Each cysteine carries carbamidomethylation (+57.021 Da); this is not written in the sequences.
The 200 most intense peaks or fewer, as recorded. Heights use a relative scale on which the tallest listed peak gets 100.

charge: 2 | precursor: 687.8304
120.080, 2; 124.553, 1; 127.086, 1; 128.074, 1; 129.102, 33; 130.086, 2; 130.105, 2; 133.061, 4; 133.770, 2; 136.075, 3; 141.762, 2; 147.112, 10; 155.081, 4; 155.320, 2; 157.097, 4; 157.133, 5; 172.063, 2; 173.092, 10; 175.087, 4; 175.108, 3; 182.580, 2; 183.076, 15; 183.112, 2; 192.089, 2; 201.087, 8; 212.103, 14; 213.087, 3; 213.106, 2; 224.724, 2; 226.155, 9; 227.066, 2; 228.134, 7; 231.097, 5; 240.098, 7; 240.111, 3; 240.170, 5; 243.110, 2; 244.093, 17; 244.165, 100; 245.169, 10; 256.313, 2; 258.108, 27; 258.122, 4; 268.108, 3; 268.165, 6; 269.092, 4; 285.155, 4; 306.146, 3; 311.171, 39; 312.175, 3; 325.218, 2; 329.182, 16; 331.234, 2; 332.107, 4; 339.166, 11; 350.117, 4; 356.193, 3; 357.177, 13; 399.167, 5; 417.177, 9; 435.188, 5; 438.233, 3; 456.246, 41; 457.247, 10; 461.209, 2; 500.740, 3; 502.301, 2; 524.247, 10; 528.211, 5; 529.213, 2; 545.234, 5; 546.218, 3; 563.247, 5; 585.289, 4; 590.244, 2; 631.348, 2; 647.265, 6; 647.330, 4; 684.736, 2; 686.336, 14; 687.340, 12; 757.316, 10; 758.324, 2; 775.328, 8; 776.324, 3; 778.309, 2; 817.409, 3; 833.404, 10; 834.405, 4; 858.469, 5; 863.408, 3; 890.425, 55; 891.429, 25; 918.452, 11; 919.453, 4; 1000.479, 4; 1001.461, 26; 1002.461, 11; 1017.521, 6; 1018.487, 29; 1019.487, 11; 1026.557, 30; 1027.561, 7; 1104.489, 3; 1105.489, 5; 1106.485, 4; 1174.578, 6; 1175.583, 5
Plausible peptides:
- EAGVQGFTEPDPK (prob. 99%)
Mods: none; Mass error: -0.0 ppm; Intensity explained: 62%; Bond coverage: 9 of 12; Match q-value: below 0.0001; Organism: Flavobacterium johnsoniae; Measured neutral mass: 1373.646 Da; Order not shown by the fragments: E1-A2, F7-T8, P10-D11
Peak annotations: imm. F = 120.080, y1-18 = 129.102, y1-17 = 130.086, y1-18 iso1 = 130.105, y1 = 147.112, internal-GV = 157.097, a2 = 173.092, b2-18 = 183.076, b2 = 201.087, internal-PD = 213.087, y2-18 = 226.155, internal-VQ = 228.134, internal-TE = 231.097, b3-18 = 240.098, y2 = 244.165, y2 iso1 = 245.169, b3 = 258.108, internal-GVQ = 285.155, internal-GFT = 306.146, a4 = 329.182, b4-18 = 339.166, internal-AGVQ = 356.193, b4 = 357.177, internal-GFTE = 435.188, y4-18 = 438.233, y4 = 456.246, y4 iso1 = 457.247, y9-18^2 = 500.740, b6-18 = 524.247, y5 = 585.289, y7 = 833.404, y7 iso1 = 834.405, y8 = 890.425, y8 iso1 = 891.429, y9-18 = 1000.479, y9-17 = 1001.461, y9-17 iso1 = 1002.461, y9 = 1018.487, y9 iso1 = 1019.487, y11 = 1174.578, y11 iso1 = 1175.583
Likely co-fragmented peptide: DQLVTNQDEALK (2+, m/z 687.35): b2 = 244.093, y3 = 331.234, y7 = 817.409, y8 = 918.452, y9 = 1017.521

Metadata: The biological material was derived from Flavobacterium johnsoniae UW101. Sample details: strain: UW101; extract: SDS-PAGE gel bands, trypsin digest. Digestion enzyme: trypsin. The spectra were recorded on Orbitrap Fusion Lumos.